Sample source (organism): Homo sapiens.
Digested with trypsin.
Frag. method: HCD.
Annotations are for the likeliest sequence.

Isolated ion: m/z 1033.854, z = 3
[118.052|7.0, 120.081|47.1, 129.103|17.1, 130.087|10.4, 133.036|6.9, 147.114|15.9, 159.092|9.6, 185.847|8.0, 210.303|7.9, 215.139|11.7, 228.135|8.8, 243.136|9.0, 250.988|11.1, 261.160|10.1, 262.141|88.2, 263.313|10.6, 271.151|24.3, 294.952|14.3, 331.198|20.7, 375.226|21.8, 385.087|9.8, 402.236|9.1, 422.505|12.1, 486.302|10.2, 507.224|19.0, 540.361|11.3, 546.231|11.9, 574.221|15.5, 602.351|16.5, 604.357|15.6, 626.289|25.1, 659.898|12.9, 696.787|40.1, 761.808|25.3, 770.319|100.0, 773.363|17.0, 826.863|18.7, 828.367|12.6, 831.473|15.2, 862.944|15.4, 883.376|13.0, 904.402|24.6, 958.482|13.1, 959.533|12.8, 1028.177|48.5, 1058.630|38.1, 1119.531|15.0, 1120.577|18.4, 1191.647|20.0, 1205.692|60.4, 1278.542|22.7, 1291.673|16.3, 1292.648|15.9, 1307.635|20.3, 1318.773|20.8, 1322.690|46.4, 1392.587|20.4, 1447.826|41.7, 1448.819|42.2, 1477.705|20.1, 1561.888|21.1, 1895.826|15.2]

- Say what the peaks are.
  b12++ 770.32; y2 262.14; y10 1205.69; prec-NH3+++ 1028.18; F immonium 120.08; y12 iso1 1448.82; y12 1447.83; b11++ 696.79; y9 1058.63; b12-NH3++ 761.81; b5 626.29; b7 904.40; b2 271.15; b10 1278.54; y3 375.23; y11 1318.77; b11 1392.59; b13++ 826.86; y1-H2O 129.10; b6 773.36; y5 602.35; y1 147.11; b9-NH3++ 574.22; y11++ 659.90; y16-H2O++ 959.53; int IE-CO 215.14; y1-NH3 130.09; y8++ 486.30; int FI 261.16; int IE 243.14; int IN 228.14

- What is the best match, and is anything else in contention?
  NRPEEFMEMNNFIELFSQKINLIDK (0.99)

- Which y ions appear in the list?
  y1, y2, y3, y5, y8, y9, y10, y11 and y12.

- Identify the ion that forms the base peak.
  m/z 770.319 corresponds to b12++, i.e. the first 12 residues (NRPEEFMEMNNF), charge 2+.

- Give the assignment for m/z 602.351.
  m/z 602.351 corresponds to y5, i.e. the last 5 residues (NLIDK), charge 1+.